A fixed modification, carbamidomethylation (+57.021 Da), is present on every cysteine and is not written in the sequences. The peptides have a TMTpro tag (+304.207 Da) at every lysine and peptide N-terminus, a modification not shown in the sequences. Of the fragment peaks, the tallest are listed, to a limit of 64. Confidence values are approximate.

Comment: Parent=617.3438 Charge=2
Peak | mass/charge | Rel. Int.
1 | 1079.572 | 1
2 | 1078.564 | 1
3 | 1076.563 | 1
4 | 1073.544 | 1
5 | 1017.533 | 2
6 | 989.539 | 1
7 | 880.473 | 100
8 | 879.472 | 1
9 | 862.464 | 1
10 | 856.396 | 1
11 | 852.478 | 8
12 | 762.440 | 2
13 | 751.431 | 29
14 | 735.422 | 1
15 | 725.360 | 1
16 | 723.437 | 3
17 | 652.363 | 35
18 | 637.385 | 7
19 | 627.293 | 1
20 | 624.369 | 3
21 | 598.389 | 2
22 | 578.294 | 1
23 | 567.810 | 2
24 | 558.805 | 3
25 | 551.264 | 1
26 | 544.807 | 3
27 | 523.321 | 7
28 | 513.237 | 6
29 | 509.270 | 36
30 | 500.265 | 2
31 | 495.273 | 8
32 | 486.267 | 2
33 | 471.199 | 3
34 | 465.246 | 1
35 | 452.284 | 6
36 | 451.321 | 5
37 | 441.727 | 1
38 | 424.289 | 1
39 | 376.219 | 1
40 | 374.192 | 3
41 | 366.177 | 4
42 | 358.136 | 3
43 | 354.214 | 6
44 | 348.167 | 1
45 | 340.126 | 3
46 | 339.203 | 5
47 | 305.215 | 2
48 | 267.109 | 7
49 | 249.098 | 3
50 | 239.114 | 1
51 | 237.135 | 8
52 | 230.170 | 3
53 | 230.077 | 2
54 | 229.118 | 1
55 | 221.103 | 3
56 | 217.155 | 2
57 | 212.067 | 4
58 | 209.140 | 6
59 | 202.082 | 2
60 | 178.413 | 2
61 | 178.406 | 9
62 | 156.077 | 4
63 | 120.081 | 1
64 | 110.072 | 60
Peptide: FAEVEHVV
How sure: 99%
Molecular formula: C51[13C]7H89N11[15N]2O16
Theoretical neutral mass: 1232.6726 Da
Precursor mass error: +0.4 ppm
Backbone bonds with an ion: 7 of 7
Cleavage: one end was not made by the enzyme
Order taken from the database: none
Peak assignments: H immonium 110.072 | F immonium 120.081 | int. HV-CO 209.140 | y2 217.155 | int. EV 229.118 | int. HV 237.135 | int. EH-CO 239.114 | int. EH-H2O 249.098 | int. EH 267.109 | tag ion 305.215 | int. VEH-H2O 348.167 | y3 354.214 | int. VEH 366.177 | a1 424.289 | b1 452.284 | y4-H2O 465.246 | b6-H2O²⁺ 500.265 | b6²⁺ 509.270 | b2 523.321 | b7²⁺ 558.805 | a3 624.369 | b3 652.363 | a4 723.437 | b4 751.431 | a5 852.478 | b5-H2O 862.464 | b5 880.473 | a6 989.539 | b6 1017.533

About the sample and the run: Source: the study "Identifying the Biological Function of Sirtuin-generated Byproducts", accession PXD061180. In terms of species, the sample is from Homo sapiens. Recorded for this sample: strain: HCT116; material: cell lysate; extract: soluble fraction after 48-58 °C heat gradient; multiplexed treatments: water control, O-acetyl-ADP-ribose, ADP-ribose, nicotinamide, NAD, AMP (1 mM each). Digestion protease: trypsin. Instrument and fragmentation method: Orbitrap Fusion Lumos, HCD.